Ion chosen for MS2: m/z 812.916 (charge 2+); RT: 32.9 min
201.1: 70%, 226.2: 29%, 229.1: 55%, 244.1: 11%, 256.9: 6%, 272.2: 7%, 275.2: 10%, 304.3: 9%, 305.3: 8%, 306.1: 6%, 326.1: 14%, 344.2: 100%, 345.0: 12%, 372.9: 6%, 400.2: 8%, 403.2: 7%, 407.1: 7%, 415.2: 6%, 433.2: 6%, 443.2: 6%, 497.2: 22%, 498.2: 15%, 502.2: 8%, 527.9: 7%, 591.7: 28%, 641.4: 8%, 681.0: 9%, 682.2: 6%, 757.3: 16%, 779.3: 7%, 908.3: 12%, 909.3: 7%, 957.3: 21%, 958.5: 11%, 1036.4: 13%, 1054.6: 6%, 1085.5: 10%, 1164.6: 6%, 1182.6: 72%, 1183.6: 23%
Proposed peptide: DIDVPKFEYNEKK
Est. probability: 0.99
Modified residues: none
Theoretical neutral mass: 1623.8144 Da
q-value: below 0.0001
Protein match: Oligopeptide-binding protein AppA (appA, P42061)
Location: 345-357
Protein's organism: Bacillus subtilis
Observed mass: 1623.817 Da
Residues whose order the peaks leave open: D1-I2, F7-E8, Y9-E11
Explained peaks: 201.1 is a2 | 229.1 is b2 | 275.2 is y2 | 326.1 is b3-H2O | 344.2 is b3 | 415.2 is a4 | 443.2 is b4 | 591.7 is y9++ | 641.4 is y10++ | 681.0 is y5 | 957.3 is y7 | 958.5 is y7 iso1 | 1085.5 is y8 | 1164.6 is y9-H2O | 1182.6 is y9 | 1183.6 is y9 iso1

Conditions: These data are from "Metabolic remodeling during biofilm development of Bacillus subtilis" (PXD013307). This one is from Bacillus subtilis subsp. subtilis NCIB 3610 = ATCC 6051 = DSM 10. Sample conditions: strain: NCIB 3610; material: pellicle biofilm cells; time: 32 h. Proteolysis: trypsin. MS/MS fragmentation: HCD. Fragment tolerance: 0.5 m/z.